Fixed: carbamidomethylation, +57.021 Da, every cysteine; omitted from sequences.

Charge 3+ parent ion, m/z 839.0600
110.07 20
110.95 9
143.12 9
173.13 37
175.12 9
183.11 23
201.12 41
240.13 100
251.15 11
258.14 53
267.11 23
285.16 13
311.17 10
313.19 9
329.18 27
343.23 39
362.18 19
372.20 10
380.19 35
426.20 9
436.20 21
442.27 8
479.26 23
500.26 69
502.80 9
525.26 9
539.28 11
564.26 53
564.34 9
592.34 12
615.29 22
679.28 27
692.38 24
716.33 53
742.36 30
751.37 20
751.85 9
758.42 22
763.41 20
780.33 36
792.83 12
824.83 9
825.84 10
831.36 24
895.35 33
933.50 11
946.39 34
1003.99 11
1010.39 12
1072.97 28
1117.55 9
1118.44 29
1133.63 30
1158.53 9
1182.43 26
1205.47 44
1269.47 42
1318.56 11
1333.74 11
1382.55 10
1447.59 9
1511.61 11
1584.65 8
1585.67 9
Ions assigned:
  240.13 b3-H2O
  500.26 y4-CH4SO
  258.14 b3
  716.33 y6-CH4SO
  564.26 y4
  1205.47 y11-CH4SO
  1269.47 y11
  201.12 b2
  173.13 a2
  780.33 y6
  380.19 int LHE
  946.39 y8-CH4SO
  895.35 y7
  1133.63 b11
  1118.44 y10-CH4SO
  1072.97 y19^2+
  329.18 int SGLA
  679.28 y5
  1182.43 y10
  831.36 y7-CH4SO
  267.11 int HE
  183.11 b2-H2O
  479.26 int VLHE
  615.29 y5-CH4SO
  436.20 y3
  110.07 immonium H
  362.18 int LHE-H2O
  285.16 int ANV
  1010.39 y8
  792.83 y14-CH4SO^2+
  251.15 int LH
  539.28 b6-NH3
  1511.61 y13
  1333.74 b13
  1382.55 y12
  372.20 y3-CH4SO
  824.83 y14^2+
  175.12 y1
  1585.67 y14-CH4SO iso1
  502.80 b10^2+
  1447.59 y13-CH4SO
  313.19 int NVV
  442.27 b5
  1584.65 y14-CH4SO
ID: LSGLANVVLHELSGDDDTDQNM[Oxidation]R - 0.90
Modifications: oxidation on M22
Precursor mass error: -3.0 ppm
Intensity explained: 80%
From protein: Golgin subfamily B member 1 (GOLGB1, Q14789)
Position in protein: 5-27
Protein's organism: Homo sapiens
Observed mass: 2514.158 Da
Residues the ladder does not order: L1-S2, N6-L9, G14-D15, N21-M22

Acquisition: Sample from Homo sapiens. The proteins had been digested by trypsin. MS/MS fragmentation: HCD.